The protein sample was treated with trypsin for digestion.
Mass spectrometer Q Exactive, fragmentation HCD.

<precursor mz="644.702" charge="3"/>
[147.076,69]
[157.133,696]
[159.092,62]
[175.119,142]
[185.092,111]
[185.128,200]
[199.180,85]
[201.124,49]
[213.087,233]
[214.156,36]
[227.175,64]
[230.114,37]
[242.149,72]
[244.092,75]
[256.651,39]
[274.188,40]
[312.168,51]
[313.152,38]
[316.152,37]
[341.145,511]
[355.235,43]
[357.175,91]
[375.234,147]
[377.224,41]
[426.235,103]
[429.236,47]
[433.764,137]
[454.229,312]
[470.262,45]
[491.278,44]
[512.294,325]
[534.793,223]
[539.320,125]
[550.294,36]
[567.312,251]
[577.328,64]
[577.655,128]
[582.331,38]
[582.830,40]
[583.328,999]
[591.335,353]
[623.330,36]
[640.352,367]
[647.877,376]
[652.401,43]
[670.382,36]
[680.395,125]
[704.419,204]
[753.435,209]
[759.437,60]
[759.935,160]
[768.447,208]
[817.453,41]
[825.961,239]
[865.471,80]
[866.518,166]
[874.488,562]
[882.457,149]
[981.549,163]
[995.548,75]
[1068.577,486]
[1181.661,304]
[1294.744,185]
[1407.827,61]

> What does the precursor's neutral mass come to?
Neutral mass: 1931.084 Da; formula: (m/z − 1.00728) × 3.

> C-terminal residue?
Residue: arginine (R).

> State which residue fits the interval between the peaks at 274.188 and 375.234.
With a residue mass of 101.048, threonine (T) matches the gap of 101.046.

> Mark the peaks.
y1+ +R (175.119), y2+ +V (274.188), y3+ +T (375.234), y4+ +H (512.294), y4++ (256.651), y5+ +Q (640.352), y6+ +L (753.435), y6++ (377.224), y7+ +L (866.518), y7++ (433.764), y8+ +D (981.549), y8++ (491.278), y9+ +S (1068.577), y9++ (534.793), y10+ +L (1181.661), y10++ (591.335), y11+ +L (1294.744), y11++ (647.877), y12+ +L (1407.827), y12++ (704.419), y13++ +Q (768.447), y14++ +D (825.961), y15++ +P (874.488), y15+++ (583.328), b2+ +AL (185.128), y5-NH3+ (623.330), y5-NH3++ (312.168), y10-H2O++ (582.331), y13-H2O++ (759.437), y13-NH3++ (759.935), y14-NH3++ (817.453), a2+ (157.133), internal PD-CO (185.092), internal LL-CO (199.180), internal LS (201.124), internal PD (213.087), internal QL-CO (214.156), internal LL (227.175), internal QL (242.149), internal DQ (244.092), internal LSD (316.152), internal PDQ (341.145), internal QLL (355.235), internal DQL (357.175), internal LLSD (429.236), internal LPDQ (454.229), internal DQLL (470.262), internal PDQLL (567.312), internal PDQLLL (680.395), y10-H2O++ isotope (582.830)

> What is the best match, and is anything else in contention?
1) ALPDQLLLSDLLQHTVR, secure